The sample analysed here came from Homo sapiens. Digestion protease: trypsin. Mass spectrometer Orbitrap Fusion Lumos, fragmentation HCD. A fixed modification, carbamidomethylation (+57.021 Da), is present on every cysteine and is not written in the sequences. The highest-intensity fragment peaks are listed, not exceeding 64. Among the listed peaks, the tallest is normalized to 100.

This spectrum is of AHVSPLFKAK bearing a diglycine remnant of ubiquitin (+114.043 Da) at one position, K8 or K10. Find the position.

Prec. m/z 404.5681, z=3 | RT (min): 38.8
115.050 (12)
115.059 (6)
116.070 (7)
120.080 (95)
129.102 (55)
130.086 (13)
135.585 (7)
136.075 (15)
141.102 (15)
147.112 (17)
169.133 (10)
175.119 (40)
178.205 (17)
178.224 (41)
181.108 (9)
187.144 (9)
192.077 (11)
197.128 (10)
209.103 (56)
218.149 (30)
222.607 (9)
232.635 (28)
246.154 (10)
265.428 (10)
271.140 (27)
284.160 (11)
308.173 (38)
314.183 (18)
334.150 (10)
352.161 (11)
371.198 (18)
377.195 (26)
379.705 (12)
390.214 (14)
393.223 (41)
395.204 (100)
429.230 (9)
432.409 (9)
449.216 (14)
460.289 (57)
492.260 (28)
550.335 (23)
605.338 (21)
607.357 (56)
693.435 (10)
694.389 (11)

site: K8 | peptide: AHVSPLFK[GG]AK. y1 at 147.112 and y2 at 218.149: consistent with K8, not with K10.

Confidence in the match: very strong
Annotation:
  120.080 imm(F)
  129.102 y1-H2O
  130.086 y1-NH3
  147.112 y1
  181.108 a2
  209.103 b2
  218.149 y2
  284.160 internal VSP
  308.173 b3
  314.183 internal K[GG]A
  377.195 b4-H2O
  390.214 internal FK[GG]
  395.204 b4
  460.289 y3
  492.260 b5
  605.338 b6
  607.357 y4